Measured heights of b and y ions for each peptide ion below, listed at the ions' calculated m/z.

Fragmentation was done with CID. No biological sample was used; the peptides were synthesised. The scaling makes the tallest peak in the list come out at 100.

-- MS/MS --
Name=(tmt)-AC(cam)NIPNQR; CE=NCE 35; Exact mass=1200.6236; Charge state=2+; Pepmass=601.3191
MZ  RelativeIntensity  Annotation
175.119  4.0  y(1)
301.207  10.0  b(1)
303.178  3.0  y(2)
417.220  1.0  y(3)
451.219  1.0  y(7)^2+
461.238  8.0  b(2)
514.273  47.0  y(4)
575.281  44.0  b(3)
627.357  13.0  y(5)
688.365  100.0  b(4)
741.400  10.0  y(6)
785.418  2.0  b(5)
899.461  11.0  b(6)
901.431  24.0  y(7)
1027.519  12.0  b(7)

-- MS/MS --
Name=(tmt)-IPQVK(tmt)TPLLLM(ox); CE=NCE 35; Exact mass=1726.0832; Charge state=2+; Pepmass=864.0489
MZ  RelativeIntensity  Annotation
279.137  2.0  y(2)
343.254  46.0  b(1)
392.221  2.0  y(3)
512.850  4.0  b(5)^2+
563.373  11.0  b(6)^2+
568.366  4.0  b(3)
602.358  12.0  y(5)
611.900  1.0  b(7)^2+
667.434  10.0  b(4)
668.442  36.0  b(8)^2+
692.925  30.0  y(10)^2+
703.406  5.0  y(6)
724.984  78.0  b(9)^2+
781.526  100.0  b(10)^2+
1024.692  7.0  b(5)
1060.664  7.0  y(7)
1125.740  14.0  b(6)
1159.732  3.0  y(8)
1335.876  4.0  b(8)
1384.844  71.0  y(10)
1448.960  3.0  b(9)
1562.045  1.0  b(10)

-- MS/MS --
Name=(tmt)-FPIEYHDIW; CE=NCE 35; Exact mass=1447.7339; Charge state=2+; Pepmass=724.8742
MZ  RelativeIntensity  Annotation
318.181  1.0  y(2)
377.239  5.0  b(1)
508.774  8.0  b(6)^2+
566.287  100.0  b(7)^2+
570.267  5.0  y(4)
587.375  6.0  b(3)
622.829  65.0  b(8)^2+
733.330  3.0  y(5)
862.373  2.0  y(6)
879.481  17.0  b(5)
1016.540  5.0  b(6)
1072.510  3.0  y(8)
1131.567  3.0  b(7)

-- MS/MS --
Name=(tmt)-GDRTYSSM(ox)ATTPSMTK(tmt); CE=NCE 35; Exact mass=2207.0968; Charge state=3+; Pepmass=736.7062
MZ  RelativeIntensity  Annotation
279.664  2.0  b(3)^2+
330.187  2.0  b(4)^2+
376.276  28.0  y(1)
396.728  16.0  y(5)^2+
402.219  10.0  b(2)
411.719  3.0  b(5)^2+
447.252  8.0  y(6)^2+
455.235  7.0  b(6)^2+
477.323  17.0  y(2)
497.776  4.0  y(7)^2+
498.751  7.0  b(7)^2+
533.294  2.0  y(8)^2+
558.320  8.0  b(3)
572.269  12.0  b(8)^2+
606.812  3.0  y(9)^2+
607.787  14.0  b(9)^2+
608.364  26.0  y(3)
650.328  8.0  y(10)^2+
658.311  22.0  b(10)^2+
659.367  21.0  b(4)
693.844  15.0  y(11)^2+
695.396  29.0  y(4)
708.835  100.0  b(11)^2+
757.361  1.0  b(12)^2+
775.376  2.0  y(12)^2+
792.449  90.0  y(5)
800.877  9.0  b(13)^2+
822.431  3.0  b(5)
866.398  9.0  b(14)^2+
893.496  13.0  y(6)
903.950  11.0  y(14)^2+
909.463  5.0  b(6)
916.921  13.0  b(15)^2+
961.464  2.0  y(15)^2+
994.544  19.0  y(7)
996.495  5.0  b(7)
1065.581  2.0  y(8)
1299.649  5.0  y(10)
1315.615  16.0  b(10)
1416.663  5.0  b(11)

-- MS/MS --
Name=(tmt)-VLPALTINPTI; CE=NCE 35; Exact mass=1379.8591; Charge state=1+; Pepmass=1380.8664
MZ  RelativeIntensity  Annotation
442.323  6.0  b(2)
610.413  7.0  b(4)
723.497  16.0  b(5)
771.461  1.0  y(7)
824.544  12.0  b(6)
842.498  1.0  y(8)
937.628  11.0  b(7)
939.551  7.0  y(9)
1051.671  34.0  b(8)
1052.635  100.0  y(10)
1148.724  2.0  b(9)
1249.772  2.0  b(10)

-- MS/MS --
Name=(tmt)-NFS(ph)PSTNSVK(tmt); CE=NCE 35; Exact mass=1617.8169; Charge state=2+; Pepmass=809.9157
MZ  RelativeIntensity  Annotation
344.213  8.0  b(1)
376.276  15.0  y(1)
475.344  3.0  y(2)
491.282  6.0  b(2)
562.376  12.0  y(3)
638.313  4.0  y(9)^2+
658.280  3.0  b(3)
676.419  6.0  y(4)
777.467  14.0  y(5)
864.499  2.0  y(6)
943.412  5.0  b(6)
961.552  100.0  y(7)
1057.455  1.0  b(7)
1128.550  3.0  y(8)
1243.556  2.0  b(9)
1275.618  2.0  y(9)

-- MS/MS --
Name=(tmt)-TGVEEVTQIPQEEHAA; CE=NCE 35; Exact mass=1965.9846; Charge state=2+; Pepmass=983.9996
MZ  RelativeIntensity  Annotation
298.151  3.0  y(3)
388.239  1.0  b(2)
427.194  2.0  y(4)
487.308  2.0  b(3)
556.236  3.0  y(5)
616.350  5.0  b(4)
684.295  2.0  y(6)
740.849  2.0  y(13)^2+
745.393  11.0  b(5)
781.348  64.0  y(7)
790.384  1.0  y(14)^2+
818.894  3.0  y(15)^2+
844.461  17.0  b(6)
894.432  15.0  y(8)
903.957  49.0  b(14)^2+
939.476  54.0  b(15)^2+
945.509  10.0  b(7)
1022.490  1.0  y(9)
1073.568  40.0  b(8)
1123.538  6.0  y(10)
1186.652  100.0  b(9)
1222.606  3.0  y(11)
1283.704  1.0  b(10)
1351.649  3.0  y(12)
1411.763  3.0  b(11)
1480.691  2.0  y(13)
1540.806  5.0  b(12)
1669.848  10.0  b(13)

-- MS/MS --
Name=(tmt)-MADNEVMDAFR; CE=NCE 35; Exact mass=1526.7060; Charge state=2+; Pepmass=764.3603
MZ  RelativeIntensity  Annotation
322.187  2.0  y(2)
361.211  17.0  b(1)
393.224  79.0  y(3)
432.248  12.0  b(2)
491.227  3.0  y(8)^2+
508.251  5.0  y(4)
547.275  91.0  b(3)
548.740  16.0  y(9)^2+
639.292  6.0  y(5)
661.318  12.0  b(4)
738.360  27.0  y(6)
790.360  47.0  b(5)
867.403  6.0  y(7)
889.429  32.0  b(6)
981.446  92.0  y(8)
1020.469  15.0  b(7)
1096.473  14.0  y(9)
1135.496  100.0  b(8)
1167.510  28.0  y(10)
1206.533  18.0  b(9)
1353.602  12.0  b(10)

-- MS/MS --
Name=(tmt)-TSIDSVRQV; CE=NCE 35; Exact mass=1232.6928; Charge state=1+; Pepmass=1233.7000
MZ  RelativeIntensity  Annotation
402.246  2.0  y(3)
418.250  2.0  b(2)
501.314  3.0  y(4)
531.334  3.0  b(3)
588.346  100.0  y(5)
646.361  25.0  b(4)
703.373  3.0  y(6)
733.393  11.0  b(5)
816.457  2.0  y(7)
832.461  12.0  b(6)
903.489  5.0  y(8)
988.562  37.0  b(7)
1116.621  25.0  b(8)

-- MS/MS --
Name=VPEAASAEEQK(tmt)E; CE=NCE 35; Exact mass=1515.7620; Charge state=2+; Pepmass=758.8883
MZ  RelativeIntensity  Annotation
326.171  5.0  b(3)
397.208  7.0  b(4)
468.245  17.0  b(5)
505.318  33.0  y(2)
555.277  7.0  b(6)
560.788  2.0  y(8)^2+
596.306  4.0  y(9)^2+
626.314  13.0  b(7)
633.377  37.0  y(3)
660.828  3.0  y(10)^2+
685.362  100.0  b(11)^2+
709.354  93.0  y(11)^2+
762.419  5.0  y(4)
884.400  15.0  b(9)
891.462  67.0  y(5)
962.499  50.0  y(6)
1012.458  12.0  b(10)
1049.531  81.0  y(7)
1120.568  32.0  y(8)
1191.605  16.0  y(9)
1320.648  10.0  y(10)